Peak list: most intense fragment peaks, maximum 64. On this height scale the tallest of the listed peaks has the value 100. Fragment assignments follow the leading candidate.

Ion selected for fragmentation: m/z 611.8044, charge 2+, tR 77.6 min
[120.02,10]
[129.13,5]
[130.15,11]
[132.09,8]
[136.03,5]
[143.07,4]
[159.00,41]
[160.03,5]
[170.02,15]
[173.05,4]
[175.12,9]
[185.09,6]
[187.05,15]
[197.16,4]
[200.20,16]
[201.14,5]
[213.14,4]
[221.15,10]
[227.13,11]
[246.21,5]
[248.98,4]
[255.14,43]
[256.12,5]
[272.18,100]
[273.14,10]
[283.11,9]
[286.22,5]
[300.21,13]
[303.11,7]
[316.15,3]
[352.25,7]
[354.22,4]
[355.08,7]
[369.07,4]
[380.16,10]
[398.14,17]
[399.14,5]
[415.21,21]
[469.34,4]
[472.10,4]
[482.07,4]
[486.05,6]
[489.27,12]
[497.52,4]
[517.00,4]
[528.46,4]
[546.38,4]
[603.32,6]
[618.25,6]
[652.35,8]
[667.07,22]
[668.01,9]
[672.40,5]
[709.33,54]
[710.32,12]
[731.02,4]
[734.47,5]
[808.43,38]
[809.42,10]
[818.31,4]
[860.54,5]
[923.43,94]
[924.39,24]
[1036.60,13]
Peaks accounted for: y1 (175.12), y2 (303.11), y3 (489.27), y4 (652.35), y5 (709.33), y6 (808.43), y7 (923.43), y8 (1036.60), b2 (300.21), b3 (415.21), b6 (734.47), y2-NH3 (286.22), a2 (272.18), Y immonium (136.03), y5 isotope (710.32), y6 isotope (809.42), y7 isotope (924.39)
Sequences that fit: {"WIDVGYWQR": "almost certain"}
Modifications: none
Molecular formula: C59H79N15O14
Monoisotopic mass: 1221.5931 Da
Mass error: +0.9 ppm
Explained intensity: 52%
Cleavages seen: 8 of 8
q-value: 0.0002
Precursor neutral mass: 1221.594 Da

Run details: Species listed for the study: Rhizobium sp. Leaf68 and Sphingomonas sp. Leaf257. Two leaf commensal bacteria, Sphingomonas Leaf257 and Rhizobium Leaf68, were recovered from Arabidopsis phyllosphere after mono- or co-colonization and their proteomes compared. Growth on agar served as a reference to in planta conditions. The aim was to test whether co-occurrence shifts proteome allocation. The digest was prepared with trypsin. Spectra from Orbitrap Fusion, fragmentation method HCD. Low-resolution MS/MS; allow 0.5 m/z on fragment masses.